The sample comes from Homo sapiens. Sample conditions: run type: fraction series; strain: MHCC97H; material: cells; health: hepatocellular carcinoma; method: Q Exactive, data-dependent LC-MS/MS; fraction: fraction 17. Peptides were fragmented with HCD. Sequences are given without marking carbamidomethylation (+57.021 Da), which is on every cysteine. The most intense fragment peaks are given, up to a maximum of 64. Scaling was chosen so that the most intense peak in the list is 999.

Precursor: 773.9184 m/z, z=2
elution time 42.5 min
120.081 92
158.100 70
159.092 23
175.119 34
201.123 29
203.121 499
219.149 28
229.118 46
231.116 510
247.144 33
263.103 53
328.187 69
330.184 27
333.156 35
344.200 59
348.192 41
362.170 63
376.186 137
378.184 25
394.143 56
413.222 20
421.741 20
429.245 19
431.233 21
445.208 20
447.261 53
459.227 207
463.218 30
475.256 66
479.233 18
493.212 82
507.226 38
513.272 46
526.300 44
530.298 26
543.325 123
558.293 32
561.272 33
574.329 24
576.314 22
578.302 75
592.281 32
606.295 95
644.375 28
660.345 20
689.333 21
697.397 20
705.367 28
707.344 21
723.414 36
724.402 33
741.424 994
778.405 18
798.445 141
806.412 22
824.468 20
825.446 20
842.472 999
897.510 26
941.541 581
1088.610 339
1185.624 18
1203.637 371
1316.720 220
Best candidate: MVLDFVTPTPLGTR (prob. 0.99)
PTMs: none | Molecular formula: C70H115N17O20S | Matched intensity: 87% | Cleavages seen: 9 of 13 | From protein: Thioredoxin reductase 1, cytoplasmic (TXNRD1, Q16881) | Location: 189-202 | Protein's organism: Homo sapiens | Observed mass: 1545.822 Da | Residues whose order the peaks leave open: M1-V2, P10-T13
Peak identities:
ion	m/z
immonium F	120.081
y1+	175.119
int(VT)	201.123
a2+	203.121
int(FV-CO)	219.149
int(LD)	229.118
b2+	231.116
int(FV)	247.144
int(DF)	263.103
int(VLD)	328.187
b3+	344.200
int(FVT)	348.192
int(DFV)	362.170
int(LDF)	376.186
y8-NH3++	413.222
y8++	421.741
y4-NH3+	429.245
a4+	431.233
b4+	459.227
int(DFVT)	463.218
int(VLDF)	475.256
y5-NH3+	526.300
y5+	543.325
a5+	578.302
b5+	606.295
y6+	644.375
b6+	705.367
y7-H2O+	723.414
y7-NH3+	724.402
y7+	741.424
b7+	806.412
y8-H2O+	824.468
y8-NH3+	825.446
y8+	842.472
y9+	941.541
y10+	1088.610
y11-H2O+	1185.624
y11+	1203.637
y12+	1316.720